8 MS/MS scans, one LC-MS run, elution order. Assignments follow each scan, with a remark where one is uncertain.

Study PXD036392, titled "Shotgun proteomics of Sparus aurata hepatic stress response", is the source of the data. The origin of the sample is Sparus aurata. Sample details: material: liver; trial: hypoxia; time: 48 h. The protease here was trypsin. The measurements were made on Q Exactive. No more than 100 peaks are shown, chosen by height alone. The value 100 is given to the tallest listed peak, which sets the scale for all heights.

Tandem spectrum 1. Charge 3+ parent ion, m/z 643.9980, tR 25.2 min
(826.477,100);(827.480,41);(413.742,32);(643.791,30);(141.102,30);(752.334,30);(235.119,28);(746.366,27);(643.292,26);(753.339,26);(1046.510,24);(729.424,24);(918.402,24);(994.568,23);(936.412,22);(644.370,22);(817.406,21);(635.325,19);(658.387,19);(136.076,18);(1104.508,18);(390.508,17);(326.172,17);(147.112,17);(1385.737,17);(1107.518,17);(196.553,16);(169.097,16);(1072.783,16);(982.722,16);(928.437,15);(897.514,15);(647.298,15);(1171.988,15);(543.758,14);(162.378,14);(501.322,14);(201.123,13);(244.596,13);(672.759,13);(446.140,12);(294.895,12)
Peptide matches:
* PHSQASSGPSPAPAAQGLAAK (probable)
Calculated mass: 1928.9704 Da; From protein: La ribonucleoprotein 1, translational regulator (LARP1, A0A671Y6Q2); Observed mass: 1928.972 Da; Order taken from the database: P1-H2, S3-G8, P9-S10, A15-A20
Fragment ions:
147.11,y1
658.39,y7
729.42,y8
826.48,y9
413.74,y9^2
897.51,y10
994.57,y11
235.12,b2
752.33,b8
936.41,b10
1104.51,b12
201.12,y2-NH3
918.40,b10-H2O
141.10,PA-CO internal
169.10,PA internal
753.34,b8 13C
827.48,y9 13C

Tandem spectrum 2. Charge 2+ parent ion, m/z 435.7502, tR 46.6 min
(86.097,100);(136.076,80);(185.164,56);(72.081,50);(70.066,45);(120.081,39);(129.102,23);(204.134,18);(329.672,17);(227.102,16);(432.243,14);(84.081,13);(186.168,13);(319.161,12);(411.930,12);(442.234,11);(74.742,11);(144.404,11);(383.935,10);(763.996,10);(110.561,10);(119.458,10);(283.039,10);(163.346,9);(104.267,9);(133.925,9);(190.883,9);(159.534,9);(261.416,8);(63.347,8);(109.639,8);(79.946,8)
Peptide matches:
* PVLELDGK (possible)
Observed mass: 869.486 Da
Fragment ions:
204.13,y2
319.16,y3
432.24,y4
129.10,y1-H2O
70.07,Imm-P
72.08,Imm-V
84.08,Imm-K-NH3
86.10,Imm-L/I

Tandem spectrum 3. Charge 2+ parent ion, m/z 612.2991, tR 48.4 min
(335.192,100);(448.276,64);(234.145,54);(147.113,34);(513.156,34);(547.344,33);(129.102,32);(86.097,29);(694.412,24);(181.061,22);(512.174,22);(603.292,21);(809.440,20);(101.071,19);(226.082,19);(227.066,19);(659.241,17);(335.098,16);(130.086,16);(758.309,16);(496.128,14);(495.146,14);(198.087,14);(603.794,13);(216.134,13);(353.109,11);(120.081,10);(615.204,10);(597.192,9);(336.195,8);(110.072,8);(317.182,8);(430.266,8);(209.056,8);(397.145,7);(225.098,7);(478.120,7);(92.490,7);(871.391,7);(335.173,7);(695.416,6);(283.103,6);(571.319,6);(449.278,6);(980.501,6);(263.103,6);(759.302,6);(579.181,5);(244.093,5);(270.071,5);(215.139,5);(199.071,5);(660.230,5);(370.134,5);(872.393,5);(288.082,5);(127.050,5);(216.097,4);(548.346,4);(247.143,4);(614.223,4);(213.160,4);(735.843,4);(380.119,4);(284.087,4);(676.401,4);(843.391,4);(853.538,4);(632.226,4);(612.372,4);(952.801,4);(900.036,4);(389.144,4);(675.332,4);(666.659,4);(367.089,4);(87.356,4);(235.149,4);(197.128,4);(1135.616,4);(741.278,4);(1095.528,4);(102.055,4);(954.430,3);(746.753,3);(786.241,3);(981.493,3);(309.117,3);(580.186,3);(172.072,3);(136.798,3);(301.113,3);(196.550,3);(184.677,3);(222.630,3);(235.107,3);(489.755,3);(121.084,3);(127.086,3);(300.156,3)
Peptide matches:
* QN(deam)GNDFVITSK (confident)
Calculated mass: 1222.5830 Da; Observed mass: 1222.584 Da; Order taken from the database: none
Fragment ions:
147.11,y1
234.15,y2
335.19,y3
448.28,y4
547.34,y5
694.41,y6
809.44,y7
980.50,y9
1095.53,y10
244.09,b2
301.11,b3
129.10,y1-H2O
130.09,y1-NH3
216.13,y2-H2O
317.18,y3-H2O
430.27,y4-H2O
676.40,y6-H2O
226.08,b2-H2O
227.07,b2-NH3
283.10,b3-H2O
284.09,b3-NH3
397.15,b4-H2O
512.17,b5-H2O
513.16,b5-NH3
659.24,b6-H2O
660.23,b6-NH3
758.31,b7-H2O
871.39,b8-H2O
101.07,a1
216.10,a2
603.29,precursor-H2O^2
172.07,GN internal
197.13,IT-H2O internal
213.16,VI internal
215.14,IT internal
235.11,DF-CO internal
247.14,FV internal
263.10,DF internal
86.10,Imm-L/I
120.08,Imm-F
235.15,y2 13C
336.20,y3 13C
449.28,y4 13C
548.35,y5 13C
603.79,precursor-H2O^2 13C
695.42,y6 13C
872.39,b8-H2O 13C

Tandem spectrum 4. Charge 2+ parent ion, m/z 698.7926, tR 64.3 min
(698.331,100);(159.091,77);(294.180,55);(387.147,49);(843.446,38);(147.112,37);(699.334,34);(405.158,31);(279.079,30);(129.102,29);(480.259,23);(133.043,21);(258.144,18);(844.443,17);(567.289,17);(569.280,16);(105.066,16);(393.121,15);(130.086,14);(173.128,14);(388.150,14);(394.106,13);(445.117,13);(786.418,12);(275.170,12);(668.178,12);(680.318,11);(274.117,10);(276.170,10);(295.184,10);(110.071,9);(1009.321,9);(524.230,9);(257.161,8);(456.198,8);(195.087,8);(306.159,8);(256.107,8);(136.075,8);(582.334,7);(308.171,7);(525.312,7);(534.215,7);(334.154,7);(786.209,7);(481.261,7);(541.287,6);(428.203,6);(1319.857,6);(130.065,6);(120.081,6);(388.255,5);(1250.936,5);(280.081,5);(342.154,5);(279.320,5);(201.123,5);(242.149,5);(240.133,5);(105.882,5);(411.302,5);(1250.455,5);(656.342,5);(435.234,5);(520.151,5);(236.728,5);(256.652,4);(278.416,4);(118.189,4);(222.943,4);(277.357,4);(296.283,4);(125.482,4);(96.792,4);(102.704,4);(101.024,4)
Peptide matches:
* C(pyrocam)YSC(cam)GGFGHIQK (likely)
Observed mass: 1395.571 Da
Fragment ions:
147.11,y1
275.17,y2
388.26,y3
525.31,y4
582.33,y5
786.42,y7
843.45,y8
394.11,b3
668.18,b6
1009.32,b9
129.10,y1-H2O
130.09,y1-NH3
257.16,y2-H2O
258.14,y2-NH3
279.08,a2
308.17,GHI internal
342.15,FGH internal
110.07,Imm-H
120.08,Imm-F
133.04,Imm-C(cam)
136.08,Imm-Y
280.08,a2 13C
844.44,y8 13C

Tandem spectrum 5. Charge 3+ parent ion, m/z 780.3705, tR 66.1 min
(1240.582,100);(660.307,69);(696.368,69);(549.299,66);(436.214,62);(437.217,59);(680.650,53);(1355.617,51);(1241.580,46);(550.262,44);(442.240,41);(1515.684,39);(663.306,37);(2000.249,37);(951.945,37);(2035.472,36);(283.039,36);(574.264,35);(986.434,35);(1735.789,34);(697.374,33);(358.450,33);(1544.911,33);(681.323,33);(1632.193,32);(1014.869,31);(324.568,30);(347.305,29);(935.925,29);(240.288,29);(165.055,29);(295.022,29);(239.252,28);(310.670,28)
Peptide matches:
* LGEHDIYRN(deam)EGTEQFISSSR (probable)
Calculated mass: 2338.0826 Da; Observed mass: 2338.090 Da; Order taken from the database: L1-E3, D5-R8, E10-E13, S17-R20
Fragment ions:
436.21,y4
549.30,y5
696.37,y6
1240.58,y11
1355.62,y12
951.95,y16^2
680.65,y17^3
550.26,b9^2
1515.68,b13
697.37,y6 13C
1241.58,y11 13C

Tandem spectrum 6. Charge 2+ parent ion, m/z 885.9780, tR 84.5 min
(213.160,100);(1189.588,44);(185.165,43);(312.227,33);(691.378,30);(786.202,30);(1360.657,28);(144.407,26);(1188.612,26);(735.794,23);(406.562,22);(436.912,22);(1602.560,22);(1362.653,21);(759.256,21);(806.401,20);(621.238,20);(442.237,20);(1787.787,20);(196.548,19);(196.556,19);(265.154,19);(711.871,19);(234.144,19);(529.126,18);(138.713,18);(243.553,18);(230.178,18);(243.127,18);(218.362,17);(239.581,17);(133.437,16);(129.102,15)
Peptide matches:
* VLVVGNPANTN(deam)C(cam)LIASK (probable)
Calculated mass: 1769.9346 Da; From protein: Malate dehydrogenase (MDH1, A0A671TE49); Observed mass: 1769.941 Da; Order taken from the database: V1-L2, G5-N6, P7-T10, C12-A15, S16-K17
Fragment ions:
234.14,y2
691.38,y6
806.40,y7
1189.59,y11
1360.66,y13
213.16,b2
312.23,b3
129.10,y1-H2O
185.17,a2

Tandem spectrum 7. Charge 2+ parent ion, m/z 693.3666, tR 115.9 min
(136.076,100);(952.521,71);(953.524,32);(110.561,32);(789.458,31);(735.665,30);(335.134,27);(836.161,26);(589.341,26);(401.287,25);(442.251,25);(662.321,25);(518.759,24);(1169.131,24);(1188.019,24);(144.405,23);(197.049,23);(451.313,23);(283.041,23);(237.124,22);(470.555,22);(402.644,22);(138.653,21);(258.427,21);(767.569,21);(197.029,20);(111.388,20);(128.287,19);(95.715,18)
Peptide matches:
* YGNVYSIFIGPR (likely)
Observed mass: 1384.719 Da
Fragment ions:
589.34,y5
789.46,y7
952.52,y8
335.13,b3
136.08,Imm-Y
953.52,y8 13C

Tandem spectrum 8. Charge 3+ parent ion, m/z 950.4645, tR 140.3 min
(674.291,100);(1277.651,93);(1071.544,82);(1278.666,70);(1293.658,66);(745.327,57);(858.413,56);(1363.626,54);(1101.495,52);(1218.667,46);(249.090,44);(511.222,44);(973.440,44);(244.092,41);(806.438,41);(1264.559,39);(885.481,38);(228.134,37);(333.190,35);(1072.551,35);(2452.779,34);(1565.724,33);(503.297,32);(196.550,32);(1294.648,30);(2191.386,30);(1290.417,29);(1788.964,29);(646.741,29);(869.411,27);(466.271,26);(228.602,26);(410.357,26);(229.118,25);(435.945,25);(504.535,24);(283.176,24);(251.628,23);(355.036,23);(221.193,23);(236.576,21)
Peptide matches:
* RAEMAN(deam)AIDQYVSNTIGEGPDLAVWK (probable)
Calculated mass: 2848.3702 Da; From protein: Bifunctional purine biosynthesis protein ATIC (ATIC, A0A671X2J0); Observed mass: 2848.372 Da; Order taken from the database: R1-N6, S13-I16, G17-E18, G19-L22, A23-V24, W25-K26
Fragment ions:
333.19,y2
503.30,y4
885.48,y8
1071.54,y10
674.29,b6
745.33,b7
858.41,b8
973.44,b9
1101.50,b10
1264.56,b11
1363.63,b12
244.09,GEG internal
1072.55,y10 13C